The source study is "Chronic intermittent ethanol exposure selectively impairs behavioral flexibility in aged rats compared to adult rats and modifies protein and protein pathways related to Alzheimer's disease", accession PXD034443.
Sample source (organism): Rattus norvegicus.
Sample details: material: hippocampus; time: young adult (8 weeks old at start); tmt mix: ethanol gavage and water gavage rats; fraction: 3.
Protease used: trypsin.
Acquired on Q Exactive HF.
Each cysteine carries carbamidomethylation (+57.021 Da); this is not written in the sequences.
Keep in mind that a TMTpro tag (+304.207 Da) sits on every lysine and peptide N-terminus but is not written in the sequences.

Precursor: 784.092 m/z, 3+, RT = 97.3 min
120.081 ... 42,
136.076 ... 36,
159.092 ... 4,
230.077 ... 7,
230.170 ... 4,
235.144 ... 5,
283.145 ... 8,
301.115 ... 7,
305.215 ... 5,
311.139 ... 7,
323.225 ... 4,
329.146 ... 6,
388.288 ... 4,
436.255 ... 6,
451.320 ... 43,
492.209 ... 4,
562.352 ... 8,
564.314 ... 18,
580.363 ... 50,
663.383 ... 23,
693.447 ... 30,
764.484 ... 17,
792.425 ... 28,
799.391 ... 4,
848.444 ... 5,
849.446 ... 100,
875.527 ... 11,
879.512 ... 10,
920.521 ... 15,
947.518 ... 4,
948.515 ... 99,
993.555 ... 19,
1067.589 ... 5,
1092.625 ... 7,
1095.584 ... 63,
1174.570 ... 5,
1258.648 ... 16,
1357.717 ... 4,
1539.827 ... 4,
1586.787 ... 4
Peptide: MQVEGVFYVNDALEK - 99%
Elemental formula: C94[13C]14H170N20[15N]4O31S
Monoisotopic mass: 2349.2536 Da
Matched intensity: 93%
Cleavages seen: 14 of 14
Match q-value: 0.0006
Source protein: RNA-splicing ligase RtcB homolog (Rtcb, Q6AYT3)
Measured neutral mass: 2349.254 Da
Order taken from the database: none
Ions assigned: 120.081 imm(F), 136.076 imm(Y), 230.077 internal-ND, 283.145 internal-FY-CO, 301.115 internal-NDA, 305.215 whole tag, 311.139 internal-FY, 329.146 internal-VND, 436.255 b1+, 451.320 y1+, 492.209 internal-YVND, 562.352 y2-H2O+, 564.314 b2+, 580.363 y2+, 663.383 b3+, 693.447 y3+, 764.484 y4+, 792.425 b4+, 849.446 b5+, 879.512 y5+, 920.521 a6+, 948.515 b6+, 993.555 y6+, 1067.589 a7+, 1092.625 y7+, 1095.584 b7+, 1258.648 b8+, 1357.717 b9+, 1586.787 b11+